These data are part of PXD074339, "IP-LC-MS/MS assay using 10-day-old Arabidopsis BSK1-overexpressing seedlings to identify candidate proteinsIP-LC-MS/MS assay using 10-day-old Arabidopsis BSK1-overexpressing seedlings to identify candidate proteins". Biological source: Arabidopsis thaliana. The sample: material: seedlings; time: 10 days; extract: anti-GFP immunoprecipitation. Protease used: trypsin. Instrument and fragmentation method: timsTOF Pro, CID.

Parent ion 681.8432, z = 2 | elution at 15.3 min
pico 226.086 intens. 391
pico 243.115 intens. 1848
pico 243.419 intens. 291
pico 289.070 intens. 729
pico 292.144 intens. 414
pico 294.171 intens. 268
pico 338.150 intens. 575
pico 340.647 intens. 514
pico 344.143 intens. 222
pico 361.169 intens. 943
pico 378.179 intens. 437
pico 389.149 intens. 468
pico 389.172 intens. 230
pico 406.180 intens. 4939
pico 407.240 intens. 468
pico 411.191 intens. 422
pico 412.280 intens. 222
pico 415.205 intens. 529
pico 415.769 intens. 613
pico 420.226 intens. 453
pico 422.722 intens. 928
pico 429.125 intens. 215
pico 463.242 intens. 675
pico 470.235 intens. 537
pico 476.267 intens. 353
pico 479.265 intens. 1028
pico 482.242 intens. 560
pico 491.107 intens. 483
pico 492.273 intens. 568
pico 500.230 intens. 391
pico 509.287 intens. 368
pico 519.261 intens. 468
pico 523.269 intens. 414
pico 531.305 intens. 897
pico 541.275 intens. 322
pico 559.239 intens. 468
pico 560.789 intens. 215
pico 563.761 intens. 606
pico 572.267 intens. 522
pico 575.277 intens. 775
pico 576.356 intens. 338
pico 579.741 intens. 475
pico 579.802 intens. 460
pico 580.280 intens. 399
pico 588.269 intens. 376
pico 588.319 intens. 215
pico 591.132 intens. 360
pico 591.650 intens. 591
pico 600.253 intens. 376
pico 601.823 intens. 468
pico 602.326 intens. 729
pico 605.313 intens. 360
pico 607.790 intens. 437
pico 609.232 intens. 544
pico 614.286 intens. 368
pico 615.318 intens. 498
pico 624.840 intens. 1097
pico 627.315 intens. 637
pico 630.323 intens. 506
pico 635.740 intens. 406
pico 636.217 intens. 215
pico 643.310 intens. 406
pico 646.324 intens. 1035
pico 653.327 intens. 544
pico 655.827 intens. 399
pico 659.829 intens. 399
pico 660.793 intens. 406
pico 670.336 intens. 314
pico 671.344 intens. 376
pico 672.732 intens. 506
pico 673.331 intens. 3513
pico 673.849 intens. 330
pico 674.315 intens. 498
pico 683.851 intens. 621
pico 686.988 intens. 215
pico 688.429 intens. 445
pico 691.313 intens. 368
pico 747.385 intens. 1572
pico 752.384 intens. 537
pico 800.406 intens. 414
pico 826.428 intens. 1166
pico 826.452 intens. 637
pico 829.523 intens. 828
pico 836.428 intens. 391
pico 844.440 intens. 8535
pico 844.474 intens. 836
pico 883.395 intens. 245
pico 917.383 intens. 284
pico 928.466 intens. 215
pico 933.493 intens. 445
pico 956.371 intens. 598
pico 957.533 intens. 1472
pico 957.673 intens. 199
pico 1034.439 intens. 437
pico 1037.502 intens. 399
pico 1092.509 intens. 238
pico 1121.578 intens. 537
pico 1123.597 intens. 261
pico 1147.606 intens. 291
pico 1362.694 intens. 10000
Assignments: 531.305 (y4), 646.324 (y5 +D), 747.385 (y6 +T), 844.440 (y7 +P), 422.722 (y7^2+), 957.533 (y8 +L), 479.265 (y8^2+), 560.789 (y9^2+ +Y), 243.115 (b2 +NQ), 406.180 (b3 +Y), 519.261 (b4 +L), 826.428 (y7-H2O), 226.086 (b2-NH3), 389.149 (b3-NH3), 378.179 (a3), 673.331 (prec-NH3^2+), 1362.694 (prec)
Possible sequences:
- NQYLPTDNNKR (prob. 99%)
Share of listed intensity explained: 51%
Bonds covered: 6 of 10
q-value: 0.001
Neutral mass: 1361.672 Da